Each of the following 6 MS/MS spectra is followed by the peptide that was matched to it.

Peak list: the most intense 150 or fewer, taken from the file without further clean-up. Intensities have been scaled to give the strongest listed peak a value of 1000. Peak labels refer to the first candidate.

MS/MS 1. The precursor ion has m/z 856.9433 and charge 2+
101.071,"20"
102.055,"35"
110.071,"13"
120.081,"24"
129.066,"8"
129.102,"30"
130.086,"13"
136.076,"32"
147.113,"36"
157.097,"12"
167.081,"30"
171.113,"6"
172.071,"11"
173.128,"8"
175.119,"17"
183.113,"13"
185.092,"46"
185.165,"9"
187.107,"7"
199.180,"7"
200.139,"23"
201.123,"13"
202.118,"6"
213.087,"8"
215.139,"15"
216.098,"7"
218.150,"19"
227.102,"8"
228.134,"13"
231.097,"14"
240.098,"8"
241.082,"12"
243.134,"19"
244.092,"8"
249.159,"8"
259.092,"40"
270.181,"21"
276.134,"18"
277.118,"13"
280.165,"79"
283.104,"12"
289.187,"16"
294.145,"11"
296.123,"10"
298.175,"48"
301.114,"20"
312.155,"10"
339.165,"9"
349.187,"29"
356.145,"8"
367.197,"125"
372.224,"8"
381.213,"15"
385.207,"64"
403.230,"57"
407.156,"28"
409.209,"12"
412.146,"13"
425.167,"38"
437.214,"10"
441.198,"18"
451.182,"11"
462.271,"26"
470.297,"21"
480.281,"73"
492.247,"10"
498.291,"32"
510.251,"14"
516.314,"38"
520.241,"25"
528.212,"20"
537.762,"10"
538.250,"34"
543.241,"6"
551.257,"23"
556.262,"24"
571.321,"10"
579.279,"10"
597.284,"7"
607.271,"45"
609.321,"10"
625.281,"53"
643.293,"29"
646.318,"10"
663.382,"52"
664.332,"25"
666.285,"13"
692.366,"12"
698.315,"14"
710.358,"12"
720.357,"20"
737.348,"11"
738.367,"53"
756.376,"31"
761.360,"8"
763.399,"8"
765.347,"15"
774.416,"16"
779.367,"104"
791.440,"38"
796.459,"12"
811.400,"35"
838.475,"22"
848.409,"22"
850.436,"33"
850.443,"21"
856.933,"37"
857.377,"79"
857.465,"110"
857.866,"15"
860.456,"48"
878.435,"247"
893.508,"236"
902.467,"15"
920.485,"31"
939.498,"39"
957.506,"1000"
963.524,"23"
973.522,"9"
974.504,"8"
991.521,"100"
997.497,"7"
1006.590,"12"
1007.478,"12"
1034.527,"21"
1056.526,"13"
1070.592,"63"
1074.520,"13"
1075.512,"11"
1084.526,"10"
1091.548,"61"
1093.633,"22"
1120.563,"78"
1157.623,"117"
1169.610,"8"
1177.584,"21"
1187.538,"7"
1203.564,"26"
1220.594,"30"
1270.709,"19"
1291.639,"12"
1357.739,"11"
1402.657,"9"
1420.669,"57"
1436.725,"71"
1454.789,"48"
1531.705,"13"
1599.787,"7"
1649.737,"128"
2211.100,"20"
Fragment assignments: a1 = 102.055, y1-H2O = 129.102, y1-NH3 = 130.086, y1 = 147.113, a2 = 231.097, b2-H2O = 241.082, b2 = 259.092, internal PSL-H2O = 280.165, internal PSL = 298.175, b3 = 356.145, internal PSLS = 385.207, b4-H2O = 425.167, internal PSLSI = 498.291, internal PPAM[+15.9949]D = 528.212, b5-H2O = 538.250, b5 = 556.262, b6-H2O = 625.281, b6 = 643.293, y6 = 692.366, b7-H2O = 738.367, b7 = 756.376, y7 = 763.399, y8-CH4SO = 796.459, y8 = 860.456, y9-CH4SO = 893.508, y9-H2O = 939.498, y9 = 957.506, y10-CH4SO = 1006.590, y10 = 1070.592, y11 = 1157.623, y12 = 1270.709, y13 = 1357.739, y14 = 1454.789
Possible sequences:
* EEPSLSIPPAM[+15.9949]DGLLK [0.99]
Mass error: +1.1 ppm
Explained intensity: 43%
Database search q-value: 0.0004

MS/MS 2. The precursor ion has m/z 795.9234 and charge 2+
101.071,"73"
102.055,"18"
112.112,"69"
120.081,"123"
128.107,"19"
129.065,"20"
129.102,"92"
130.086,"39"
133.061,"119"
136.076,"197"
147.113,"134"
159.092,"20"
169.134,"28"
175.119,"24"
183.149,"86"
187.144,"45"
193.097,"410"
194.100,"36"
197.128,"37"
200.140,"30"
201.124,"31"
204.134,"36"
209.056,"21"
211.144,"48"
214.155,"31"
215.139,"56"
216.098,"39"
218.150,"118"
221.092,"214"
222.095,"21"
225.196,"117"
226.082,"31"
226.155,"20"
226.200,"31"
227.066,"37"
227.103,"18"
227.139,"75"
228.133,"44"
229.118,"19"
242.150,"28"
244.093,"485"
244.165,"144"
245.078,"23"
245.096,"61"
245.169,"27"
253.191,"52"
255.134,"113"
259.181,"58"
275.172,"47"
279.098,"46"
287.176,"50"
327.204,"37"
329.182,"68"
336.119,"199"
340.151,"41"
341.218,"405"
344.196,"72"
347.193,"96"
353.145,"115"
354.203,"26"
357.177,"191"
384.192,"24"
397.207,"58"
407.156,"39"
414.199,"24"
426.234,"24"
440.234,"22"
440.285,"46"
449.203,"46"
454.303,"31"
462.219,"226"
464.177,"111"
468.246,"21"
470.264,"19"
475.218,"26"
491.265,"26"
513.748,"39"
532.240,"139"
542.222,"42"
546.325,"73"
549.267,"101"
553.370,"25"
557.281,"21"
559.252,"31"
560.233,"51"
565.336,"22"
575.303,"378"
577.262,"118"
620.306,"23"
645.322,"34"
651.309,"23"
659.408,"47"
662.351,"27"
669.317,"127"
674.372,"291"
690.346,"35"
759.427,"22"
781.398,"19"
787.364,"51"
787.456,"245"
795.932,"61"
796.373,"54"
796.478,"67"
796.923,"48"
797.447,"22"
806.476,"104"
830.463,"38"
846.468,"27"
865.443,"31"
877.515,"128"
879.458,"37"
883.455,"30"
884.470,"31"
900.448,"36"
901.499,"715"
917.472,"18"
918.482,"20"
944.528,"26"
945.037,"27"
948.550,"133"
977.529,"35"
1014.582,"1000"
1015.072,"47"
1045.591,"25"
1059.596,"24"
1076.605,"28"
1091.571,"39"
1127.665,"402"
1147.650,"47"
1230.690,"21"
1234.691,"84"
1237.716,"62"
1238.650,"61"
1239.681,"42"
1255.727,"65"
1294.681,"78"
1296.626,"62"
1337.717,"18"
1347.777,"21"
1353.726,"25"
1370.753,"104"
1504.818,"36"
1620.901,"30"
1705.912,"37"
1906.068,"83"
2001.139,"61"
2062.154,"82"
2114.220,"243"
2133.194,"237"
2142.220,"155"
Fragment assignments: imm. Q = 101.071, imm. E = 102.055, y1-H2O = 129.102, y1-NH3 = 130.086, imm. Y = 136.076, y1 = 147.113, a2 = 193.097, a2 iso1 = 194.100, y2-H2O = 200.140, y2-NH3 = 201.124, internal QL-CO = 214.155, internal DQ-CO = 216.098, y2 = 218.150, b2 = 221.092, b2 iso1 = 222.095, internal DE-H2O = 227.066, internal LN = 228.133, internal LD = 229.118, internal QL = 242.150, internal DQ = 244.093, internal DE = 245.078, internal DQ iso1 = 245.096, internal YD = 279.098, internal NLV = 327.204, y3-H2O = 329.182, b3 = 336.119, internal LLN = 341.218, y3 = 347.193, internal DQL = 357.177, internal YDQ = 407.156, internal LNLV = 440.285, internal LLNL = 454.303, y4 = 462.219, b4 = 464.177, internal DQLL = 470.264, a5 = 549.267, b5-H2O = 559.252, b5-NH3 = 560.233, y5 = 575.303, b5 = 577.262, a6 = 662.351, y6 = 674.372, b6 = 690.346, b7-NH3 = 787.364, y7 = 787.456, y8-NH3 = 884.470, b8-NH3 = 900.448, y8 = 901.499, b8 = 917.472, b8 iso1 = 918.482, y9 = 1014.582, y10 = 1127.665, y11-H2O = 1237.716, y11 = 1255.727, y12-NH3 = 1353.726, y12 = 1370.753
Possible sequences:
* GYDQLLNLVLDEAK [0.99]
Mass error: +1.4 ppm
Explained intensity: 59%
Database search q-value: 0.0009

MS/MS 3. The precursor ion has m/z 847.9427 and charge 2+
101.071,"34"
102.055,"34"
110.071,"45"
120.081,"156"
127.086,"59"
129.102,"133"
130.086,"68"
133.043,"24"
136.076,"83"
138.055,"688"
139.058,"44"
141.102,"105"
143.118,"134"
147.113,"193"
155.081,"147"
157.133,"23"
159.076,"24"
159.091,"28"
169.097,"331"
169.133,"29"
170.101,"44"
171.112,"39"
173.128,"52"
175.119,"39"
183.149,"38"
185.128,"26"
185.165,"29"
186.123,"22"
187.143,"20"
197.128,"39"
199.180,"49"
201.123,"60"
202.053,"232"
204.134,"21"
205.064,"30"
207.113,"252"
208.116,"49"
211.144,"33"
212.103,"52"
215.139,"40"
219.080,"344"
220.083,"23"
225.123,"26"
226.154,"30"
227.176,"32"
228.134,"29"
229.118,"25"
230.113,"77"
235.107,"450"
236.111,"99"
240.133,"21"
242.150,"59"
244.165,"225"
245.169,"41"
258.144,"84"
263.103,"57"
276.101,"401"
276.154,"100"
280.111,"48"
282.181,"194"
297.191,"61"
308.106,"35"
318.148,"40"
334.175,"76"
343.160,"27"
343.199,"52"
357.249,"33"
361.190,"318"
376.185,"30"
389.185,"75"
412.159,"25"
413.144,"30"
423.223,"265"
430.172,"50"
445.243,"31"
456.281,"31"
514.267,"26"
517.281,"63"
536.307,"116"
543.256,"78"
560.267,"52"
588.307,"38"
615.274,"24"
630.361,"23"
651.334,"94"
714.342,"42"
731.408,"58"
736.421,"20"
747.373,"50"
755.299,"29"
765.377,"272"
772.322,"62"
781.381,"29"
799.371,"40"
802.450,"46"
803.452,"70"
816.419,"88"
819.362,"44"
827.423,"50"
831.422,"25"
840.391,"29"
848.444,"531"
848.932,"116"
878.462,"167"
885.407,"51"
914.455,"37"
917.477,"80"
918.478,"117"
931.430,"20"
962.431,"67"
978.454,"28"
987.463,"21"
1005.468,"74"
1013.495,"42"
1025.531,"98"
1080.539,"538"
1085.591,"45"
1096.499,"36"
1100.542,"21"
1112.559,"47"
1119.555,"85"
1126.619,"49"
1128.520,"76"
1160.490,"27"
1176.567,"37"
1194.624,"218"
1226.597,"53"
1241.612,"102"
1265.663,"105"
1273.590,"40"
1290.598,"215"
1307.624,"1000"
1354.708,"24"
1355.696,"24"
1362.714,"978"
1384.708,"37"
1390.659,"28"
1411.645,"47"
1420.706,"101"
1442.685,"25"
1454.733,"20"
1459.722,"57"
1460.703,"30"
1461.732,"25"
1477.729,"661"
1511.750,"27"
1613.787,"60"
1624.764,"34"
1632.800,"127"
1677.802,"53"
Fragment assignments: imm. F = 120.081, y1-H2O = 129.102, y1-NH3 = 130.086, imm. C(cam) = 133.043, imm. Y = 136.076, y1 = 147.113, a2 = 207.113, a2 iso1 = 208.116, y2-H2O = 226.154, b2 = 235.107, b2 iso1 = 236.111, y2 = 244.165, y2 iso1 = 245.169, b3 = 334.175, y3 = 357.249, y4 = 517.281, y10-H2O²⁺ = 588.307, y5 = 630.361, y6 = 731.408, y7 = 802.450, y8 = 917.477, y9 = 1080.539
Possible sequences:
* SFVPAIYDATIC[+57.0215]IPK [0.99]
Mass error: -2.4 ppm
Explained intensity: 18%
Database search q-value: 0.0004

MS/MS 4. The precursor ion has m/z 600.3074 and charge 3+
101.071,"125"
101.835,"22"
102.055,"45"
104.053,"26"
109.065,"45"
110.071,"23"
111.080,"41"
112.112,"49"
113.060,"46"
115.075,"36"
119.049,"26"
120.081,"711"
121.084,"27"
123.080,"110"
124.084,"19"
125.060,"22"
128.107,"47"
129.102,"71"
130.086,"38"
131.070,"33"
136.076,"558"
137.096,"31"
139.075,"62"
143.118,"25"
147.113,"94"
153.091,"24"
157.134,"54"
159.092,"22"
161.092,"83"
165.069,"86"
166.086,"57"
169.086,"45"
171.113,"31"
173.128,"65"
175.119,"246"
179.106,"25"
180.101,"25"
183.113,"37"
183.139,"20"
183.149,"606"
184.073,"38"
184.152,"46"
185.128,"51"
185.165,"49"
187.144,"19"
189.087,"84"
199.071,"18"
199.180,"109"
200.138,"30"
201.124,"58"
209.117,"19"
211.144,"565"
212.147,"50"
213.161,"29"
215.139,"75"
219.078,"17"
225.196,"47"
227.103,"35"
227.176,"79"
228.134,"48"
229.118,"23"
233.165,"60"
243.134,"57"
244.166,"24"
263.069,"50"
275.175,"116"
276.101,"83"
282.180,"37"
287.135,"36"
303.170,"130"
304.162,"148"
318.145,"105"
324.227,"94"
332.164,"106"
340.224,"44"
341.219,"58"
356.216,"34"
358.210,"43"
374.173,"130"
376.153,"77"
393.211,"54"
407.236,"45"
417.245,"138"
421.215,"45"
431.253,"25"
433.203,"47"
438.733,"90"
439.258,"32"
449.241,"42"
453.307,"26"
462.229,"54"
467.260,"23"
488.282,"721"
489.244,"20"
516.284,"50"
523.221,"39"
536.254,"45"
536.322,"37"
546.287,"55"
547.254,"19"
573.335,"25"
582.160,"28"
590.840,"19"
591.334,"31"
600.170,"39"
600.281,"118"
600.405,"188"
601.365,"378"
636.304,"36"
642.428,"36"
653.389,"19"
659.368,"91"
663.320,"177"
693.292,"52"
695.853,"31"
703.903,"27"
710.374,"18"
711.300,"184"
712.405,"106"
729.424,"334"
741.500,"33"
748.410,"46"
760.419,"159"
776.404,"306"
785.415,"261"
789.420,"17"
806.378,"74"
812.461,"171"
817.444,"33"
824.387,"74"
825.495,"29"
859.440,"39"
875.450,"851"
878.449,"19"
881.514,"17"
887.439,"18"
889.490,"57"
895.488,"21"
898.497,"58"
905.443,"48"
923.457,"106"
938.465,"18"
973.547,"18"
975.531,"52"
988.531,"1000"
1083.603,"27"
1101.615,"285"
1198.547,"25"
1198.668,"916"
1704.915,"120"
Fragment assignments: imm. Q = 101.071, imm. E = 102.055, imm. M = 104.053, imm. F = 120.081, imm. F iso1 = 121.084, a2 = 161.092, y1 = 175.119, b2 = 189.087, y2-NH3 = 287.135, y2 = 304.162, b3-H2O = 318.145, y6-H2O²⁺ = 356.216, internal IM[+15.9949]D = 376.153, y3 = 417.245, y7²⁺ = 438.733, b4 = 449.241, y4 = 488.282, internal FIM[+15.9949]D = 523.221, b6-H2O = 693.292, b6 = 711.300, y6-NH3 = 712.405, y6 = 729.424, b7-H2O = 806.378, y7-CH4SO = 812.461, b7 = 824.387, y7-NH3 = 859.440, b8-H2O = 905.443, b8 = 923.457, y8 = 975.531, b10 = 1198.547
Possible sequences:
* TSFIM[+15.9949]DLVM[+15.9949]QLAIER [0.99]
Mass error: -0.1 ppm
Explained intensity: 27%
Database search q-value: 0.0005

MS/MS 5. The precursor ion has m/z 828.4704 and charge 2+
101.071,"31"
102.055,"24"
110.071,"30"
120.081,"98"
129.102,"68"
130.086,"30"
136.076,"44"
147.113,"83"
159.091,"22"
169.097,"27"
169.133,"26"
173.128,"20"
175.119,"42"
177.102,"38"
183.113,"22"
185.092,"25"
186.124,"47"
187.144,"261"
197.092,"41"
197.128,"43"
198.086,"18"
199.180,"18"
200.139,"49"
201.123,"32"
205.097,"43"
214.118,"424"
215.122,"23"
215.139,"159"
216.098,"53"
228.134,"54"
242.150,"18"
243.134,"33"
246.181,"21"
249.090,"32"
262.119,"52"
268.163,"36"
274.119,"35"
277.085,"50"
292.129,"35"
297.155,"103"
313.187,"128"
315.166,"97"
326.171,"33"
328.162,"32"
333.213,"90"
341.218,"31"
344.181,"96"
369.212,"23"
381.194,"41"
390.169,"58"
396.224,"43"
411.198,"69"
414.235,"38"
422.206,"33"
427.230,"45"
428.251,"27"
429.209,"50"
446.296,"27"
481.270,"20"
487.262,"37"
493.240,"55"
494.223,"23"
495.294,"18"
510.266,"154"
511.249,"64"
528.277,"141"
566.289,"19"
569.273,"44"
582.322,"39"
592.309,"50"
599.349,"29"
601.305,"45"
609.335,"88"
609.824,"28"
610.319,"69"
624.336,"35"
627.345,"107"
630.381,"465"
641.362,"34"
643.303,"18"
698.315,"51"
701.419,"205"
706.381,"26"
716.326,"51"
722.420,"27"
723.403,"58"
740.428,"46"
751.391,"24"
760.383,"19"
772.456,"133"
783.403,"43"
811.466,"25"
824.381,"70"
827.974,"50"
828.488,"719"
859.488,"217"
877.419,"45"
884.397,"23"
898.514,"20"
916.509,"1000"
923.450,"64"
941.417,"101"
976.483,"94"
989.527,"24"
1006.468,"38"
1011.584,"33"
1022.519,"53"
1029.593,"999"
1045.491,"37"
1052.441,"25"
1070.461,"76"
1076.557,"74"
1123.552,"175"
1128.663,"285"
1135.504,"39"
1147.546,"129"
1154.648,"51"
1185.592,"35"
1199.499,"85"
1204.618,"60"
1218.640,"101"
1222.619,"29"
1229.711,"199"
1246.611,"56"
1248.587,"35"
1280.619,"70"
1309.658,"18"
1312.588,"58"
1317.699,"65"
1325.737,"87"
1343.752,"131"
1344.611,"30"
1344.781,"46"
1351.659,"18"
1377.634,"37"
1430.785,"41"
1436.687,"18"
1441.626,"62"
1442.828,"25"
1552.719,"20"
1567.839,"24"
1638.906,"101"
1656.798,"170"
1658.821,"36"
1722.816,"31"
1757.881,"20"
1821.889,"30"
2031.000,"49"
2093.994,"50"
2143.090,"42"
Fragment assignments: y1-H2O = 129.102, y1-NH3 = 130.086, y1 = 147.113, internal AP = 169.097, internal TV-CO = 173.128, internal TV-H2O = 183.113, internal PS = 185.092, a2 = 186.124, b2-NH3 = 197.092, internal NT-H2O = 198.086, internal TV = 201.123, b2 = 214.118, b2 iso1 = 215.122, internal NT = 216.098, y2 = 246.181, internal VNT-H2O = 297.155, b3 = 313.187, internal VNT = 315.166, internal NVN = 328.162, y3 = 333.213, internal APSL = 369.212, internal VNTV = 414.235, b4 = 427.230, internal NTVL = 428.251, internal NVNT = 429.209, y4 = 446.296, b5-H2O = 510.266, b5-NH3 = 511.249, b5 = 528.277, a6 = 599.349, b6-H2O = 609.335, b6-NH3 = 610.319, b6 = 627.345, y6 = 630.381, y7 = 701.419, b7-H2O = 722.420, b7-NH3 = 723.403, b7 = 740.428, y8 = 772.456, y9 = 859.488, y10 = 916.509, y11-H2O = 1011.584, y11 = 1029.593, y12 = 1128.663, y13 = 1229.711, y14-H2O = 1325.737, y14 = 1343.752, y15 = 1442.828
Possible sequences:
* VNVNTVLGSAAPSLSVK [0.99]
Mass error: +0.5 ppm
Explained intensity: 52%
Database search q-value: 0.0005

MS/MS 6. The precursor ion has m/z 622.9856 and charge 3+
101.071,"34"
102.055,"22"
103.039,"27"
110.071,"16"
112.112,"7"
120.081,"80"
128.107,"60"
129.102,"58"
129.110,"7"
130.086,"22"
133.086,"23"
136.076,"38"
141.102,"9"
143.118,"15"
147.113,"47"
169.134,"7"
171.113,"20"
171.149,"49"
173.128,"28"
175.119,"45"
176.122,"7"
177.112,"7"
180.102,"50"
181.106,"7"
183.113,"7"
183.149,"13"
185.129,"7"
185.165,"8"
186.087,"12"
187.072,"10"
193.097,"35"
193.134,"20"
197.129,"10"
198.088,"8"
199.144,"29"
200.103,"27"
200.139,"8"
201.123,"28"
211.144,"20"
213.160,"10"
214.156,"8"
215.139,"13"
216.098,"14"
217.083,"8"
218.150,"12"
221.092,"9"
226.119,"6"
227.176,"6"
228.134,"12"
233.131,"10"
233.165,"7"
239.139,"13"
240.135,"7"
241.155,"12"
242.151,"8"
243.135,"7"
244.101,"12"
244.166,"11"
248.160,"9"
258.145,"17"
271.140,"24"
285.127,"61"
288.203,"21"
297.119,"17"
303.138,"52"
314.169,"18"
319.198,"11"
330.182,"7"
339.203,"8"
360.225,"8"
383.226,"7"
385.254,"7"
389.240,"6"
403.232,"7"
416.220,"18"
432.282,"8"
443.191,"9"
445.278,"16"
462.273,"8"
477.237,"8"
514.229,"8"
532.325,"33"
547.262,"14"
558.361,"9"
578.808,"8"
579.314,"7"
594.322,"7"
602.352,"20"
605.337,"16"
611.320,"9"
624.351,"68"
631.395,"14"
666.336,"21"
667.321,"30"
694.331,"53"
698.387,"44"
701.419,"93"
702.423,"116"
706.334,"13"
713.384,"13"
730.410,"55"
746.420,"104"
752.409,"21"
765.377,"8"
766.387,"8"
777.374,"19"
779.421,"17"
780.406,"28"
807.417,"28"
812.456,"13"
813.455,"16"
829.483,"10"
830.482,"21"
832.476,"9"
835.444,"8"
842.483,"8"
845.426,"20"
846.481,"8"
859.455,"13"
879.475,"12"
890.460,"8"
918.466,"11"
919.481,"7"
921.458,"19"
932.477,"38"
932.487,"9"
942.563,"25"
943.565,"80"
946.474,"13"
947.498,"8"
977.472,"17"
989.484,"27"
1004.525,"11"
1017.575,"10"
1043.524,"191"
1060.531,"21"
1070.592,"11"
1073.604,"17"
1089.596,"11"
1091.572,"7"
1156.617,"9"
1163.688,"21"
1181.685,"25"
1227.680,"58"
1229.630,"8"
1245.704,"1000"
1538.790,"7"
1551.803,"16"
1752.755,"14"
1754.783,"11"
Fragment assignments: imm. Q = 101.071, imm. E = 102.055, imm. F = 120.081, y1-H2O = 129.102, y1-NH3 = 130.086, y1 = 147.113, y2-H2O = 200.139, y2-NH3 = 201.123, y2 = 218.150, y4 = 360.225, b4 = 547.262, y6 = 602.352, a5 = 666.336, b5 = 694.331, y7-NH3 = 713.384, y7 = 730.410, a6 = 779.421, b6 = 807.417, y8 = 859.455, b7 = 921.458, y10 = 1060.531
Possible sequences:
* FRDQFLNSEQELAAAK [0.90]
Mass error: +4.2 ppm
Explained intensity: 14%
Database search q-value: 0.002

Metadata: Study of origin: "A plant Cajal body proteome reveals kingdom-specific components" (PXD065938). Sample source (organism): Nicotiana benthamiana. The proteins had been digested by trypsin. Note that fragments of known charge are reported as if singly charged.